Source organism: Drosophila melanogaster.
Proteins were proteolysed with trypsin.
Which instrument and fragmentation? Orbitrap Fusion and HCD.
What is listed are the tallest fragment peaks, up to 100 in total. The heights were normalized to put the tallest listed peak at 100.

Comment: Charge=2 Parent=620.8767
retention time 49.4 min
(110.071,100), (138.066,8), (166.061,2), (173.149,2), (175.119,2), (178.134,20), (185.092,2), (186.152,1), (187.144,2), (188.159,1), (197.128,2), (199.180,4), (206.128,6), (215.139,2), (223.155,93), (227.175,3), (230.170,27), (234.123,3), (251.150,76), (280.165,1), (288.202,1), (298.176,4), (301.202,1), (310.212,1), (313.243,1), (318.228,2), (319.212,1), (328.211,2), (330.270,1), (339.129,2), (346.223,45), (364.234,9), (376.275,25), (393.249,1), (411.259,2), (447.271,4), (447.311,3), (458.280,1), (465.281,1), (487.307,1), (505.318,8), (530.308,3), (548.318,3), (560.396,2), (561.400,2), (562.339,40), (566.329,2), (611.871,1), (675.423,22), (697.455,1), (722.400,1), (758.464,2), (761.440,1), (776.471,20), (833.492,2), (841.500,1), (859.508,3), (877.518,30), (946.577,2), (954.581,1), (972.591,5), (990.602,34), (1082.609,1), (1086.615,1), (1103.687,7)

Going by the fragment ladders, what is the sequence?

Neutral mass 1239.739 Da (precursor m/z 620.8767, 2+).

y ladder as read from the C-terminus, with water plus a proton (19.018) as the base:
y1 376.275: +357.257 = K(+229.16)
y2 505.318: +129.043 = E
y3 562.339: +57.021 = G
y4 675.423: +113.084 = L/I
y5 776.471: +101.048 = T
y6 877.518: +101.047 = T
y7 990.602: +113.084 = L/I
y8 1103.687: +113.085 = L/I
How far from the last y ion to MH+? 137.06 = H

Starting from a proton (1.007), the b series reads from the N-terminus:
b2 251.150: +250.143 = a gap that may be H + L/I (this step gives no order)
b3 364.234: +113.084 = L/I
b4 465.281: +101.047 = T
b5 566.329: +101.048 = T

Peptide match HLLTTLGEK[TMT6plex]; calc. mass 1239.739 Da. The masses do not tell L from I, so that choice is not read from the ladders.

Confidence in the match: 0.99
Labelled peaks:
m/z 110.071: H immonium
m/z 187.144: internal LT-CO
m/z 197.128: internal LT-H2O
m/z 199.180: internal LL-CO
m/z 215.139: internal LT
m/z 223.155: a2
m/z 227.175: internal LL
m/z 230.170: intact tag
m/z 251.150: b2
m/z 346.223: b3-H2O
m/z 364.234: b3
m/z 376.275: y1
m/z 447.271: b4-H2O
m/z 465.281: b4
m/z 487.307: y2-H2O
m/z 505.318: y2
m/z 548.318: b5-H2O
m/z 562.339: y3
m/z 566.329: b5
m/z 611.871: prec-H2O^2+
m/z 675.423: y4
m/z 758.464: y5-H2O
m/z 776.471: y5
m/z 859.508: y6-H2O
m/z 877.518: y6
m/z 972.591: y7-H2O
m/z 990.602: y7
m/z 1103.687: y8